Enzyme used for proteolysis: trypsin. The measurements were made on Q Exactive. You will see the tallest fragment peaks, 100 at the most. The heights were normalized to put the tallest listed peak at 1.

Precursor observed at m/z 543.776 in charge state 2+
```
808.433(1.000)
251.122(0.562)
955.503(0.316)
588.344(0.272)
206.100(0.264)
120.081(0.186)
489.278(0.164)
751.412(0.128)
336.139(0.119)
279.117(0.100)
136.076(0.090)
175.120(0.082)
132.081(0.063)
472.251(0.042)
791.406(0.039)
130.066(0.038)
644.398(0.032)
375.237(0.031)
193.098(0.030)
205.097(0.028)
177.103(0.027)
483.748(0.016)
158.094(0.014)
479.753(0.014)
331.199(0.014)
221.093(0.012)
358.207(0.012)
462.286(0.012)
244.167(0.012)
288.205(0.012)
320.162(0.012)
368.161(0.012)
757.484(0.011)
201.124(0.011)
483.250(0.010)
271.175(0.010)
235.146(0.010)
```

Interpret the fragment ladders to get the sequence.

Given a precursor m/z of 543.776 and a charge of 2+, the neutral mass equals 1085.537 Da.

y series read C-terminus first; origin at water plus a proton (19.018):
y1 175.120: +156.102 = R
y2 288.205: +113.085 = L/I
y3 375.237: +87.032 = S
y4 489.278: +114.041 = N
y5 588.344: +99.066 = V
y6 751.412: +163.068 = Y
y7 808.433: +57.021 = G
y8 955.503: +147.070 = F
End of the y ladder to MH+: 131.04 = M

b ladder, starting at 1.007 for a proton, read from the N-terminus:
b2 279.117: +278.110 = maybe D + Y, or F + M; order not shown
b3 336.139: +57.022 = G

The spectrum matches MFGYVNSLR, whose calculated mass is 1085.533 Da. The mass differences alone cannot distinguish L from I.

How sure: 0.99
Peaks accounted for: y1+ at 175.12, y2+ at 288.21, y3+ at 375.24, y4+ at 489.28, y5+ at 588.34, y6+ at 751.41, y7+ at 808.43, y8+ at 955.50, b2+ at 279.12, b3+ at 336.14, y1-NH3+ at 158.09, y2-NH3+ at 271.18, y3-NH3+ at 358.21, y4-NH3+ at 472.25, y7-NH3+ at 791.41, a2+ at 251.12, int FG-CO at 177.10, int GY-CO at 193.10, int SL at 201.12, int FG at 205.10, int GY at 221.09, int GYV at 320.16, int FGY at 368.16, F immonium at 120.08, Y immonium at 136.08